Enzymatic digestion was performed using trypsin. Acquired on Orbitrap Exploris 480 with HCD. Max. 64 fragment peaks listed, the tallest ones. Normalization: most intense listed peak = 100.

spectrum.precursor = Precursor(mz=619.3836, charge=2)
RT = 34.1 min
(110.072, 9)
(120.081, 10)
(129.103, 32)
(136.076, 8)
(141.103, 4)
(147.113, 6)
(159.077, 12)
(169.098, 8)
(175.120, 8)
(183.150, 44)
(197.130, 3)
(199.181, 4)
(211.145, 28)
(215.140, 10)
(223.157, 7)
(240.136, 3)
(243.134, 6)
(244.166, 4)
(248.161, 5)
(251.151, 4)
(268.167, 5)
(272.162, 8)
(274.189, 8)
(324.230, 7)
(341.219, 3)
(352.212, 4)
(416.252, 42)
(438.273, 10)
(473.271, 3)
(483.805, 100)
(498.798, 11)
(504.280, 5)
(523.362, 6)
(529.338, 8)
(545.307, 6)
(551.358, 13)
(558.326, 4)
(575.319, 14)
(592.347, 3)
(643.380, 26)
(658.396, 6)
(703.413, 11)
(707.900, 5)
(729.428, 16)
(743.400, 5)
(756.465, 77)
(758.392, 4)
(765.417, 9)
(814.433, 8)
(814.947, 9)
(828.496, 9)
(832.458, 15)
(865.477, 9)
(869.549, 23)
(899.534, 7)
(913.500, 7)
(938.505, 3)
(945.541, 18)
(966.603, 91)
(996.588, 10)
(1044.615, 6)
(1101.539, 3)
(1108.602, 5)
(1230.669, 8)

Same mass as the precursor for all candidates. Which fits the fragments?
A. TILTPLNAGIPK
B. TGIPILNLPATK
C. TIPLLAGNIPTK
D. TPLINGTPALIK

Option B.

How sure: 99%
Peak annotations: 483.805 (y9++), 966.603 (y9), 756.465 (y7), 183.150 (internal IP-CO), 416.252 (y4), 129.103 (y1-H2O), 211.145 (internal IP), 643.380 (y6), 869.549 (y8), 551.358 (internal PILNL), 159.077 (b2), 438.273 (internal PILN), 272.162 (b3), 169.098 (internal PA), 529.338 (y5), 324.230 (internal IPI), 147.113 (y1), 248.161 (y2), 268.167 (internal GIP), 244.166 (a3), 141.103 (internal PA-CO), 341.219 (internal ILN)
Probable second peptide in the scan: KTVDALDAVLEKATEVR, charge 3, m/z 620.02; its peaks: 175.120 (y1), 274.189 (y2), 504.280 (y4), 575.319 (y5), 703.413 (y6), 743.400 (b7), 814.433 (b8), 832.458 (y7), 913.500 (b9), 945.541 (y8), 1044.615 (y9), 1230.669 (y11)